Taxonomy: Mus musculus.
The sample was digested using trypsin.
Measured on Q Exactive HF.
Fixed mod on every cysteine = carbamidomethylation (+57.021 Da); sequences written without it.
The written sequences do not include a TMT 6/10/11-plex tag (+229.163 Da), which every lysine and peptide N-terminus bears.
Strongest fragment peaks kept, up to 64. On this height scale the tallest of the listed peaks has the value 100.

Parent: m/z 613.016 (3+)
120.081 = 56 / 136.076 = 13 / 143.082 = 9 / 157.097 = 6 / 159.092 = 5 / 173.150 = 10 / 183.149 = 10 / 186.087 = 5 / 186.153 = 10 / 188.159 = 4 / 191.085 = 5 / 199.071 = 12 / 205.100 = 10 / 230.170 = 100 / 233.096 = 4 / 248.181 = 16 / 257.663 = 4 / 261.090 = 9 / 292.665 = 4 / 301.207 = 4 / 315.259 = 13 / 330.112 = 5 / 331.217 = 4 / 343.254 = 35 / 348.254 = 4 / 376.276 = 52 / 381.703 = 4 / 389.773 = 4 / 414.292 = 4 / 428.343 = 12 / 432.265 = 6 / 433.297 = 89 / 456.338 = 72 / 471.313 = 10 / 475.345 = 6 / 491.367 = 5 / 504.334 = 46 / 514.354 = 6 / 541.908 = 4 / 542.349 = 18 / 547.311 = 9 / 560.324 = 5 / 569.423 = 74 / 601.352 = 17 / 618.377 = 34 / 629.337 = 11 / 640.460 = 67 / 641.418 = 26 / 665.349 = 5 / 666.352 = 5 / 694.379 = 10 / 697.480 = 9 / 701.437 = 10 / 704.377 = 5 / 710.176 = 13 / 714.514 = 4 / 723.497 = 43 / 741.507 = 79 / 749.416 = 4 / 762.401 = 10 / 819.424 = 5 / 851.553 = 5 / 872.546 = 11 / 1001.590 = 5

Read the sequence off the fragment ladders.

Precursor: m/z 613.016; charge: 3+; neutral mass: 1836.026 Da.

Reading the y ions from the C-terminus, with water plus a proton (19.018) as the start:
y1 376.276: +357.258 = K(+229.16)
y2 433.297: +57.021 = G
y3 504.334: +71.037 = A
y4 618.377: +114.043 = N
y5 749.416: +131.039 = M
From the last y ion to the intact peptide (MH+): 1087.62 = an open gap

b ladder from the N-terminus, baseline proton = 1.007:
b1 343.254: +342.247 = L/I with the terminal +229.16
b2 456.338: +113.084 = L/I
b3 569.423: +113.085 = L/I
b4 640.460: +71.037 = A
b5 741.507: +101.047 = T
b6 872.546: +131.039 = M
b7 1001.590: +129.044 = E

From b 1001.590, y 749.416 and the neutral mass: 87.03 = S

Peptide matched to the spectrum: LLLATMESMNAGK, computed mass 1836.025 Da. Caveat: nothing in these steps tells L from I.

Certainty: very strong
Peak labels: 376.276 (y1), 433.297 (y2), 504.334 (y3), 618.377 (y4), 749.416 (y5), 343.254 (b1), 456.338 (b2), 569.423 (b3), 640.460 (b4), 741.507 (b5), 872.546 (b6), 1001.590 (b7), 601.352 (y4-NH3), 819.424 (y6-NH3), 723.497 (b5-H2O), 315.259 (a1), 428.343 (a2), 186.087 (int. NA), 205.100 (int. TM-CO), 233.096 (int. TM), 261.090 (int. ME), 230.170 (intact tag)
Further peaks fit a co-eluting peptide: AIGAVPLIQGEYMIPCEK [z=4] - 414.292 (b2), 471.313 (b3), 542.349 (b4), 641.418 (b5), 665.349 (y3), 762.401 (y4), 851.553 (b7)